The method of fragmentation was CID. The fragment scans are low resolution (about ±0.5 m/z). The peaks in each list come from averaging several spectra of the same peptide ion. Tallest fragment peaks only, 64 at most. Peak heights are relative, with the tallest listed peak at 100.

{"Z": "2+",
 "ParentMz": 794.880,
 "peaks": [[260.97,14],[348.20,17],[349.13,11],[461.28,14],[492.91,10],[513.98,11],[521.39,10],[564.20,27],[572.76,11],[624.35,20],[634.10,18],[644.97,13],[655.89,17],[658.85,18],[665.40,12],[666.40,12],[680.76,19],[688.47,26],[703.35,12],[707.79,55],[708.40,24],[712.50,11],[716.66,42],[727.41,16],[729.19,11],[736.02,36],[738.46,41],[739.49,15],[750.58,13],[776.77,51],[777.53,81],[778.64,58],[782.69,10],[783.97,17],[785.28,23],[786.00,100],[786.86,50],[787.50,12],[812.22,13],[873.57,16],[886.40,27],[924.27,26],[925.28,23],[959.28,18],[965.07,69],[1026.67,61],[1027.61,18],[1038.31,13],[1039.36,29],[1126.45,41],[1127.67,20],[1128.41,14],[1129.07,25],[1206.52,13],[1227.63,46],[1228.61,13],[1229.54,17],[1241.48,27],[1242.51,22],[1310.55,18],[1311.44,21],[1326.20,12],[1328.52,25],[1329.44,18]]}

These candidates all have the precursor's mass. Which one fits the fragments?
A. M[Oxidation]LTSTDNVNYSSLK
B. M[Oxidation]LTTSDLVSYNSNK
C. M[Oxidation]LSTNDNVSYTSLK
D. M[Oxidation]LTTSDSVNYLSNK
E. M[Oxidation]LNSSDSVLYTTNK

M[Oxidation]LTTSDSVNYLSNK, candidate D.

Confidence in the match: confident, 99%
Annotation:
786.00 → p-H2O++
1227.63 → y11+
1126.45 → y10+
738.46 → y6+
1039.36 → y9+
1241.48 → b11+
924.27 → y8+
1328.52 → y12+ or b12+
1242.51 → b11+ isotope
1311.44 → b12-NH3+ or y12-NH3+
624.35 → y5+
1310.55 → b12-H2O+ or y12-H2O+
348.20 → y3+
739.49 → y6+ isotope
260.97 → b2+ or y2+
1128.41 → b10+
461.28 → y4+
1228.61 → y11+ isotope